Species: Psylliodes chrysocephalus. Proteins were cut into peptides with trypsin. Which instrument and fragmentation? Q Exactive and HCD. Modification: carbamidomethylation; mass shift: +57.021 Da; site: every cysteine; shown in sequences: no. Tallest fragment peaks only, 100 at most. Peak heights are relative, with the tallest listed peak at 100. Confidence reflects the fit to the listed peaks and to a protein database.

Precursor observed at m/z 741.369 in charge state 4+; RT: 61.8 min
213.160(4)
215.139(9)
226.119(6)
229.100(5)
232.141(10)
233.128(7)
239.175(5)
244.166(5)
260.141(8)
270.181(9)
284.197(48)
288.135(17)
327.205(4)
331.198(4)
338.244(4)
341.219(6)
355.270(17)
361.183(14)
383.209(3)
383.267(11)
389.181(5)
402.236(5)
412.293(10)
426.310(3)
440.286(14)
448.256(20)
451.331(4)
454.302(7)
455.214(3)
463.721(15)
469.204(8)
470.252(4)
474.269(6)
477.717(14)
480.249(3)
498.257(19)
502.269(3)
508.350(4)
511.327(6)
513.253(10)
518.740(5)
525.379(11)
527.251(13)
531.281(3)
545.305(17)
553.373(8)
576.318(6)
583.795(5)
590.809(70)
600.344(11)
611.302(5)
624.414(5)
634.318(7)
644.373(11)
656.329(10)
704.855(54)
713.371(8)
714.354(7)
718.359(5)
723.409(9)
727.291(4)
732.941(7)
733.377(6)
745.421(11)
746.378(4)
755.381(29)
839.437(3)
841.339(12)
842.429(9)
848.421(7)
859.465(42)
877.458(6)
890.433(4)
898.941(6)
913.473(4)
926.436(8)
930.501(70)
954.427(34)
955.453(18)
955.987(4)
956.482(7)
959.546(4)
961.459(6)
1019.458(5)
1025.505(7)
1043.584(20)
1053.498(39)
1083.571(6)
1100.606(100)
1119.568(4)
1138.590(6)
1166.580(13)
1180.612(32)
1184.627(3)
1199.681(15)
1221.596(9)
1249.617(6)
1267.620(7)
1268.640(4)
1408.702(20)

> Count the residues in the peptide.
A total of 27 residues.

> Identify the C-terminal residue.
K = lysine.

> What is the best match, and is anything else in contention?
GEGDRPDNLVITWTPMPQIEHGAPGFK, probability 0.99

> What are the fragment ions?
* 226.12 = int GAP
* 327.21 = int NLV
* 389.18 = int TWT
* 448.26 = y4
* 469.20 = b9-NH3(2+)
* 477.72 = b9(2+)
* 502.27 = y5-NH3
* 518.74 = b10-NH3(2+)
* 527.25 = b10(2+)
* 576.32 = y6
* 583.80 = b11(2+)
* 590.81 = y11(2+)
* 634.32 = b12(2+)
* 656.33 = y12(2+)
* 704.86 = y13(2+)
* 713.37 = y7
* 718.36 = b13-H2O(2+)
* 746.38 = y14-H2O(2+)
* 755.38 = y14(2+)
* 841.34 = b8
* 848.42 = y15(2+)
* 890.43 = b25(3+)
* 898.94 = y16(2+)
* 926.44 = a9
* 954.43 = b9
* 1025.51 = a10
* 1053.50 = b10
* 1138.59 = a11
* 1166.58 = b11
* 1180.61 = y11
* 1249.62 = b12-H2O
* 1267.62 = b12
* 1408.70 = y13
Further peaks fit a co-eluting peptide: LGLVGLANTVAIEGR (2+), giving y2 232.14, b3 284.20, y3 361.18, b4 383.27, b5 440.29, y4 474.27, y5 545.31, b6 553.37, y6 644.37, y7 745.42, y8 859.47, y9 930.50, y10 1043.58, y11 1100.61, y12 1199.68